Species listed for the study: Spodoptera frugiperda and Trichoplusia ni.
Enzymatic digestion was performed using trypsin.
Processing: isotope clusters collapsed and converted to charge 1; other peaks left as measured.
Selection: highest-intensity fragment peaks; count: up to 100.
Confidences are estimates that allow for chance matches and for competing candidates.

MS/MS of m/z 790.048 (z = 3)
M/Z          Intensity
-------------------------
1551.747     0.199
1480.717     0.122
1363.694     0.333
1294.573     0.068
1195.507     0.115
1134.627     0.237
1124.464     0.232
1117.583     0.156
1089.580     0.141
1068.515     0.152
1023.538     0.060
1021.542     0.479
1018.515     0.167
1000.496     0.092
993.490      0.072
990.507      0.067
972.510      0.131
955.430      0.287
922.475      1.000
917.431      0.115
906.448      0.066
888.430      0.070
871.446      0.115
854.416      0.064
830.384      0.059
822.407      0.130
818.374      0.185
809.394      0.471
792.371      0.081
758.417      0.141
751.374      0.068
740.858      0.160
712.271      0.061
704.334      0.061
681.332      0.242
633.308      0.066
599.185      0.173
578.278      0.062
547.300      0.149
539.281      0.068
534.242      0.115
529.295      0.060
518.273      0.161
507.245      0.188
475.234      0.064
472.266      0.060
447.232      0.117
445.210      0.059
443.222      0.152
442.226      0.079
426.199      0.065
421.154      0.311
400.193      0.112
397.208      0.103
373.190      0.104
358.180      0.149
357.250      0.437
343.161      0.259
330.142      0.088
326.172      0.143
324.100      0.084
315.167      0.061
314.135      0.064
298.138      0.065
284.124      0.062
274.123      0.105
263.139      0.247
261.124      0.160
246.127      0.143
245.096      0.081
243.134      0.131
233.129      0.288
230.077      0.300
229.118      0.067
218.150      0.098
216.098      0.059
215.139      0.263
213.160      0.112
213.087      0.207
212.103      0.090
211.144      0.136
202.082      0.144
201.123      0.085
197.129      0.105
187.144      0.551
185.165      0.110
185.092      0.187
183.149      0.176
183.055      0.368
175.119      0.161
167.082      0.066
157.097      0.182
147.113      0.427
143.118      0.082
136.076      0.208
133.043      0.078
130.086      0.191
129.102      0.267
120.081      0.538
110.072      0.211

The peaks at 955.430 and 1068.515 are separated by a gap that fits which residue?
The gap amounts to 113.085; the matching residue is leucine or isoleucine (L/I) at residue mass 113.084.

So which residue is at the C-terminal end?
The residue is lysine (K).

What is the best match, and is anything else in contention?
PSPYC[Carbamidomethyl]IVAPDTVIHC[Carbamidomethyl]EGDPIK
Match probability: 0.99

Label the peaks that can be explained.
[(357.250, "y3"), (147.113, "y1"), (955.430, "y8"), (129.102, "y1-H2O"), (110.072, "imm. H"), (136.076, "imm. Y"), (1551.747, "y14"), (130.086, "y1-NH3"), (185.092, "b2"), (818.374, "y7"), (157.097, "a2"), (740.858, "y13^2"), (1068.515, "y9"), (1480.717, "y13"), (133.043, "imm. C(cam)"), (888.430, "b8"), (167.082, "b2-H2O"), (529.295, "y5"), (445.210, "b4")]